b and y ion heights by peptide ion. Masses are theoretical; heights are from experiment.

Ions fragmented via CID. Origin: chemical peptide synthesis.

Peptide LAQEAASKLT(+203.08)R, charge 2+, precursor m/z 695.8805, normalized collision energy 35
  313.187 = 18 "b(3)"
  400.219 = 7 "b(8)^2"
  439.751 = 2 "y(6)^2"
  442.230 = 25 "b(4)"
  456.761 = 5 "b(9)^2"
  475.269 = 4 "y(7)^2"
  479.246 = 20 "y(2)"
  513.267 = 23 "b(5)"
  539.791 = 6 "y(8)^2"
  584.304 = 27 "b(6)"
  592.330 = 53 "y(3)"
  603.820 = 100 "y(9)^2"
  608.825 = 7 "b(10)^2"
  639.338 = 30 "y(10)^2"
  671.336 = 18 "b(7)"
  720.425 = 26 "y(4)"
  799.431 = 13 "b(8)"
  807.457 = 76 "y(5)"
  878.494 = 80 "y(6)"
  912.515 = 20 "b(9)"
  949.531 = 67 "y(7)"
  1078.574 = 33 "y(8)"
  1206.632 = 6 "y(9)"
  1216.642 = 10 "b(10)"

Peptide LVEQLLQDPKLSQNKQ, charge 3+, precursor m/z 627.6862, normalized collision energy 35
  213.160 = 5 "b(2)"
  342.202 = 2 "b(3)"
  470.261 = 3 "b(4)"
  471.772 = 27 "y(8)^2"
  529.285 = 14 "y(9)^2"
  583.345 = 7 "b(5)"
  593.315 = 12 "y(10)^2"
  604.305 = 1 "y(5)"
  649.857 = 19 "y(11)^2"
  696.429 = 3 "b(6)"
  706.399 = 9 "y(12)^2"
  770.428 = 19 "y(13)^2"
  824.488 = 3 "b(7)"
  834.949 = 100 "y(14)^2"
  867.991 = 4 "b(15)^2"
  884.484 = 6 "y(15)^2"
  939.515 = 6 "b(8)"
  942.537 = 7 "y(8)"

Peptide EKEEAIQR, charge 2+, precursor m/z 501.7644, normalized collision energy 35
  175.119 = 14 "y(1)"
  244.153 = 1 "y(4)^2"
  258.145 = 7 "b(2)"
  303.178 = 32 "y(2)"
  350.679 = 13 "b(6)^2"
  373.196 = 2 "y(6)^2"
  387.187 = 13 "b(3)"
  416.262 = 28 "y(3)"
  437.243 = 34 "y(7)^2"
  487.299 = 46 "y(4)"
  516.230 = 4 "b(4)"
  587.267 = 2 "b(5)"
  616.341 = 44 "y(5)"
  700.351 = 4 "b(6)"
  745.384 = 100 "y(6)"
  828.410 = 5 "b(7)"

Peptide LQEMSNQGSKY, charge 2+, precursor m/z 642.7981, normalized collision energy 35
  242.150 = 33 "b(2)"
  310.176 = 8 "y(2)"
  371.193 = 22 "b(3)"
  397.208 = 6 "y(3)"
  454.230 = 18 "y(4)"
  457.705 = 1 "y(8)^2"
  502.233 = 12 "b(4)"
  552.261 = 11 "b(10)^2"
  582.288 = 7 "y(5)"
  586.256 = 14 "y(10)^2"
  589.265 = 6 "b(5)"
  696.331 = 14 "y(6)"
  703.308 = 5 "b(6)"
  783.363 = 37 "y(7)"
  831.367 = 9 "b(7)"
  888.388 = 4 "b(8)"
  914.404 = 37 "y(8)"
  975.420 = 10 "b(9)"
  1043.446 = 100 "y(9)"
  1103.515 = 4 "b(10)"
  1171.505 = 1 "y(10)"

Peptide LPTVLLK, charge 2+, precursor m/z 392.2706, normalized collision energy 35
  147.113 = 2 "y(1)"
  211.144 = 12 "b(2)"
  260.197 = 1 "y(2)"
  287.202 = 1 "y(5)^2"
  335.729 = 100 "y(6)^2"
  373.281 = 4 "y(3)"
  472.349 = 3 "y(4)"
  524.344 = 2 "b(5)"
  573.397 = 29 "y(5)"
  637.428 = 2 "b(6)"
  670.450 = 35 "y(6)"